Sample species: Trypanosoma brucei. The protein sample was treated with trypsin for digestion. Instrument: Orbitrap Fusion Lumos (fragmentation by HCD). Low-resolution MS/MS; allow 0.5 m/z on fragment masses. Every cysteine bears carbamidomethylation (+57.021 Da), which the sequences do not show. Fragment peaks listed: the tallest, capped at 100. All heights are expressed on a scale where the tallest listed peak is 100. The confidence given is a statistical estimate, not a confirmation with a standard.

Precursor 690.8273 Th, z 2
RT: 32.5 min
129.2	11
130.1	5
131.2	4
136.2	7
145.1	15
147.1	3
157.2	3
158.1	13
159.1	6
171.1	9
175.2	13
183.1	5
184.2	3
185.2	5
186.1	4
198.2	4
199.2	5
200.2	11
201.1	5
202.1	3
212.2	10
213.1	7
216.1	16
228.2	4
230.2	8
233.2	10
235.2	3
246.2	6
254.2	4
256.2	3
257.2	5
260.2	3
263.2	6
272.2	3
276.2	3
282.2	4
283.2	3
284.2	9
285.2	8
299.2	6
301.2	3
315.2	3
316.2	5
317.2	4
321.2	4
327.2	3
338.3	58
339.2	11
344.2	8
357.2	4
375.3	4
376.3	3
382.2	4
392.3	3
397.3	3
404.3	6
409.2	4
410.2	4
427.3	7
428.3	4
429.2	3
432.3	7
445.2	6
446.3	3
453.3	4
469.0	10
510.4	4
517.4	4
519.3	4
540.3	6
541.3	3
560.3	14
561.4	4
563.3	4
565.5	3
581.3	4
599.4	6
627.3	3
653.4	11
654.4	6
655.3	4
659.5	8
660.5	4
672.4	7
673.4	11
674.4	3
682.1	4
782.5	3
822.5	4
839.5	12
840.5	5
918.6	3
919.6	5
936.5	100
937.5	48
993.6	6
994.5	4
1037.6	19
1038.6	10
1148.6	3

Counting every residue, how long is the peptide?
The peptide is 13 residues long.

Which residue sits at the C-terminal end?
Arginine, R.

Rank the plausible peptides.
{"SGAQTPGELSDYR": "99%"}

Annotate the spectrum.
imm. Y	136.2
b2	145.1
y1-H2O	157.2
y1-NH3	158.1
y1	175.2
b3-H2O	198.2
b3	216.1
a4	316.2
y2-NH3	321.2
b4-NH3	327.2
y2	338.3
b4	344.2
b5-H2O	427.3
b5	445.2
y3	453.3
y8²⁺	469.0
y4	540.3
y4 isotope	541.3
b7-H2O	581.3
b7	599.4
y5	653.4
y5 isotope	654.4
y6	782.5
y7	839.5
y7 isotope	840.5
y8-H2O	918.6
y8	936.5
y8 isotope	937.5
y9	1037.6
y9 isotope	1038.6
y10-NH3	1148.6

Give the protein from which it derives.
PROP1-like PPR domain-containing protein (TB927.1.2990, Q4GYS4), residues 827 to 839.

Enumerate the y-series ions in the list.
y1, y2, y3, y4, y5, y6, y7, y8 and y9.